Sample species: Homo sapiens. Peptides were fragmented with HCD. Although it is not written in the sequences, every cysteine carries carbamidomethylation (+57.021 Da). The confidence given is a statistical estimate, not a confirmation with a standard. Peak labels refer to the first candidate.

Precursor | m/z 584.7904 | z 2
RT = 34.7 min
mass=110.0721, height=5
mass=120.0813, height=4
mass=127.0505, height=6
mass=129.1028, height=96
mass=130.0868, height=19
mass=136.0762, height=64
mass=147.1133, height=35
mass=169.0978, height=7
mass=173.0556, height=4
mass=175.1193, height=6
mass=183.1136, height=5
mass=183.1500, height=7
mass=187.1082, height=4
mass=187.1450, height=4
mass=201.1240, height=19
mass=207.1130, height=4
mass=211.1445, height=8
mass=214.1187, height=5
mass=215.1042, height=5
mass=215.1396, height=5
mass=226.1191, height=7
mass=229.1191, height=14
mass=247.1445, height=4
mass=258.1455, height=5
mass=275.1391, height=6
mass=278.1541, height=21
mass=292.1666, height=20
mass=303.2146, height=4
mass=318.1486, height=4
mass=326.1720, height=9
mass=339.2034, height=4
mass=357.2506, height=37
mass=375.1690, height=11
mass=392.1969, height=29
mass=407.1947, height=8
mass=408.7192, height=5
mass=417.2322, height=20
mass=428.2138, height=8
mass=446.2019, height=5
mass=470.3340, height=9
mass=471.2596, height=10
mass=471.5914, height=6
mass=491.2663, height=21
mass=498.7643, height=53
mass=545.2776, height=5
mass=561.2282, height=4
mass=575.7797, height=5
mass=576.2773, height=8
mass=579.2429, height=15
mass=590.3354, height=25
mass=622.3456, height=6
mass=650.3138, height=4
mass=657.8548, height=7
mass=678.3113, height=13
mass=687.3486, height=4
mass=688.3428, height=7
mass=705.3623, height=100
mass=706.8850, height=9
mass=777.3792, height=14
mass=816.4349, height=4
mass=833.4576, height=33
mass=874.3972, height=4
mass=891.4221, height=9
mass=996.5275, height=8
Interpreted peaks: 129.1028 is y1-18, 130.0868 is y1-17, 136.0762 is immonium Y, 147.1133 is y1, 173.0556 is b2, 187.1082 is internal-DV-28, 214.1187 is internal-VN, 215.1042 is internal-DV, 278.1541 is y2, 292.1666 is internal-YK, 375.1690 is y3-17, 392.1969 is y3, 407.1947 is internal-DYK, 408.7192 is y7-17^2, 417.2322 is y7^2, 428.2138 is internal-DVVN, 446.2019 is b4-18, 491.2663 is y4, 498.7643 is y8^2, 561.2282 is b5-18, 575.7797 is precursor-18^2, 576.2773 is precursor-17^2, 579.2429 is b5, 590.3354 is y5, 650.3138 is a6, 678.3113 is b6, 687.3486 is y6-18, 705.3623 is y6, 777.3792 is b7, 816.4349 is y7-17, 833.4576 is y7, 874.3972 is b8-17, 891.4221 is b8, 996.5275 is y8
Rank 1: GDYKDVVNMK, 0.99
Modifications: none
Elemental formula: C50H81N13O17S
Matched intensity: 75%
Backbone bonds with an ion: 8 of 9
Species: Homo sapiens
Precursor neutral mass: 1167.566 Da